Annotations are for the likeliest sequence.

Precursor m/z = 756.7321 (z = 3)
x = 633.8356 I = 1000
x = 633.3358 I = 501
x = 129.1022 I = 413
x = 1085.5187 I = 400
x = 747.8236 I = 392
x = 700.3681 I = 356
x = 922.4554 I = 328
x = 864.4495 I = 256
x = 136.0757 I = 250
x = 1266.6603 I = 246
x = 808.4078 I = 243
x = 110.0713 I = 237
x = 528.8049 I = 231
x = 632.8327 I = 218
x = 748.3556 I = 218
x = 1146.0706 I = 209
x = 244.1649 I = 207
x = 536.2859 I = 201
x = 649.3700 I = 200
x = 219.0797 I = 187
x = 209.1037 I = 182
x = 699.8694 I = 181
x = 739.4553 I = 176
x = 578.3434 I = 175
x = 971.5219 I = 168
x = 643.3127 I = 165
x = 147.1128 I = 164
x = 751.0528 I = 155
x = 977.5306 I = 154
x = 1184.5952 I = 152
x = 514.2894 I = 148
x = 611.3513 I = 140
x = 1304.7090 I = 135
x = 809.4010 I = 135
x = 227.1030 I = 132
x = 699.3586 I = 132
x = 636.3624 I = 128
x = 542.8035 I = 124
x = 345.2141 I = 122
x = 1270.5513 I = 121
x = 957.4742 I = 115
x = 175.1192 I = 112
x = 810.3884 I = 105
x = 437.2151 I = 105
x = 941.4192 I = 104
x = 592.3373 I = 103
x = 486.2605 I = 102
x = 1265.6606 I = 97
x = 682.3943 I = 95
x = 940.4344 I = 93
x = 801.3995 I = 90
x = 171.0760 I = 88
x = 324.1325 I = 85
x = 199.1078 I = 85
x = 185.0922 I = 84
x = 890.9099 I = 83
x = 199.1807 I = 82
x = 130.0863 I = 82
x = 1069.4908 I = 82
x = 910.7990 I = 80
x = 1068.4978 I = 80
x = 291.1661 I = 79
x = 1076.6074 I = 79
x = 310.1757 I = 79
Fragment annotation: 147.1128 y1 +K; 636.3624 y4 +WFR; 808.4078 y6 +GD; 922.4554 y7 +N; 1085.5187 y8 +Y; 1184.5952 y9 +V; 971.5219 b8; 486.2605 b8(2+); 542.8035 b9(2+) +I; 592.3373 b10(2+) +V; 129.1022 y1-H2O; 130.0863 y1-NH3; 310.1757 y4-NH3(2+); 1068.4978 y8-NH3; 199.1807 a2; 751.0528 parent-NH3(3+); 136.0757 imm(Y)
Likeliest peptide: ILDRDKTEIVYNGDWFRK
Chance of being right: 90%
Modified residues: none
Molecular formula: C103H158N28O30
Precursor error: +2.0 ppm
Matched intensity: 27%
Bonds covered: 7 of 17
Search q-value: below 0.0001
From protein: Tyrosine--tRNA ligase (Amuc_0140, B2ULU0)
Residues: 110-127
Protein's organism: Akkermansia muciniphila
Observed mass: 2267.174 Da
Residues the ladder does not order: I1-E8, G13-D14, W15-R17
Probable second peptide in the scan: HADLVLPGVTYAEK (2+), giving 209.1037 b2; 324.1325 b3; 437.2151 b4; 536.2859 b5; 649.3700 b6; 864.4495 y8; 977.5306 y9; 1304.7090 y12

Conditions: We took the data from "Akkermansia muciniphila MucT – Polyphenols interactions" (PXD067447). The sample under study is from Akkermansia muciniphila ATCC BAA-835. Recorded for this sample: strain: MucT (ATCC BAA-835); material: cells; medium: basal medium; treatment: vehicle control; time: 21 h. The peptides result from digestion with trypsin. MS instrument: Orbitrap Exploris 480 | fragmentation: HCD.